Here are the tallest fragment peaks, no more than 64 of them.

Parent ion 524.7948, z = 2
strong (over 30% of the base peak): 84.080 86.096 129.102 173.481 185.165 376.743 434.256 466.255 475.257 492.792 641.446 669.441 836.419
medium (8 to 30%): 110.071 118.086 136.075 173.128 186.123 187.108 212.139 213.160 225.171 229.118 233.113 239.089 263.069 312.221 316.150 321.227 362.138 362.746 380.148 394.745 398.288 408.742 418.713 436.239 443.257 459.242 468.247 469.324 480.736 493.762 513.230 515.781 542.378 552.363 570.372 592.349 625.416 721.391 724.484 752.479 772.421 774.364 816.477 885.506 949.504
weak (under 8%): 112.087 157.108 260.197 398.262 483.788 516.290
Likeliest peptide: RIKATVM(ox)DV (near certain)
PTMs: oxidation on M7; Chemical formula: C44H81N13O14S; Calculated mass: 1047.5747 Da; Precursor mass error: +0.4 ppm; Explained intensity: 39%; Protein: Replication protein A 70 kDa DNA-binding subunit (RPA1, P27694); Precursor neutral mass: 1047.575 Da; Stretches of unproven order: R1-K3
Ion assignments: imm(K-NH3) 84.080, imm(L/I) 86.096, imm(R-NH3) 112.087, y1 118.086, y2 233.113, y3-CH4SO 316.150, y3-H2O 362.138, y3 380.148, b3 398.288, b7^2 408.742, b8^2 466.255, b4 469.324, prec-CH4SO^2 492.792, a5 542.378, b5-H2O 552.363, b5 570.372, a6 641.446, b6 669.441, b7-CH4SO 752.479, b7 816.477

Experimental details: The biological source of the sample is Homo sapiens. Recorded for this sample: run type: fraction series; strain: SK-N-MC expressing HLA-A*02:01; material: cells; health: Ewing sarcoma; treatment: interferon gamma; dose: 100 IU/mL; time: 24 h; extract: HLA class I peptides (bb7.2 immunoprecipitation); fraction: 7. Data were acquired on peptides that had not been treated with a protease. Instrument: Orbitrap Fusion (fragmentation by HCD).